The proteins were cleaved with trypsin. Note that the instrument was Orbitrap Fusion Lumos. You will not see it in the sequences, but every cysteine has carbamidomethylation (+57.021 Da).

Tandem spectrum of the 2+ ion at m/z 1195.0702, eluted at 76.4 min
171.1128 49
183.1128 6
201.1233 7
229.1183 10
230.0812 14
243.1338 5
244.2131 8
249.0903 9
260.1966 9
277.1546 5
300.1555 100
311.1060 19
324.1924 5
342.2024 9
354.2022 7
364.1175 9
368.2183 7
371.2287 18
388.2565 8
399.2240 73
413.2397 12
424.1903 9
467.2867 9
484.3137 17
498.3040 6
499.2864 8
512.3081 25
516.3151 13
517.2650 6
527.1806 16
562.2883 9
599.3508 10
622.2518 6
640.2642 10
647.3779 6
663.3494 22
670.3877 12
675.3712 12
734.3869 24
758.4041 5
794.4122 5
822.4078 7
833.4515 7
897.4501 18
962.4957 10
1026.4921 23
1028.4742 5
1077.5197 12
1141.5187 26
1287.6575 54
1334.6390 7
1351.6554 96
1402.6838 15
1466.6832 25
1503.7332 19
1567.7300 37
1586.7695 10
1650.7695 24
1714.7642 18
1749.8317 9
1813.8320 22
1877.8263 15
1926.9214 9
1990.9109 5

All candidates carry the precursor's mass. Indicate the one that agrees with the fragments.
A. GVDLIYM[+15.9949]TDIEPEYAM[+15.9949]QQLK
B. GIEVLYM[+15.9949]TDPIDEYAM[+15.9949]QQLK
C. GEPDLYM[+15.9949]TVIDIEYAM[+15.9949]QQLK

B, which is GIEVLYM[+15.9949]TDPIDEYAM[+15.9949]QQLK. b and y ions with a match: 7 for A, 20 for B and 7 for C.

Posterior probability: 99%
What each peak is: 171.1128 = b2+, 201.1233 = int EV-CO, 229.1183 = int EV, 243.1338 = int IE, 249.0903 = int M[+15.9949]T, 260.1966 = y2+, 277.1546 = int LY, 300.1555 = b3+, 311.1060 = int YM[+15.9949], 324.1924 = int IEV-H2O, 342.2024 = int IEV, 364.1175 = int M[+15.9949]TD, 371.2287 = y3-NH3+, 388.2565 = y3+, 399.2240 = b4+, 424.1903 = int LYM[+15.9949], 484.3137 = a5+, 498.3040 = y4-H2O+, 499.2864 = y4-NH3+, 512.3081 = b5+, 516.3151 = y4+, 527.1806 = int YM[+15.9949]TD, 599.3508 = y5-CH4SO+, 647.3779 = a6+, 663.3494 = y5+, 670.3877 = y6-CH4SO+, 675.3712 = b6+, 734.3869 = y6+, 758.4041 = b7-CH4SO+, 794.4122 = a7+, 822.4078 = b7+, 833.4515 = y7-CH4SO+, 897.4501 = y7+, 962.4957 = y8-CH4SO+, 1026.4921 = y8+, 1077.5197 = y9-CH4SO+, 1141.5187 = y9+, 1287.6575 = y11-CH4SO+, 1334.6390 = y11-NH3+, 1351.6554 = y11+, 1402.6838 = y12-CH4SO+, 1466.6832 = y12+, 1503.7332 = y13-CH4SO+, 1567.7300 = y13+, 1650.7695 = y14-CH4SO+, 1714.7642 = y14+, 1813.8320 = y15-CH4SO+, 1877.8263 = y15+, 1926.9214 = y16-CH4SO+, 1990.9109 = y16+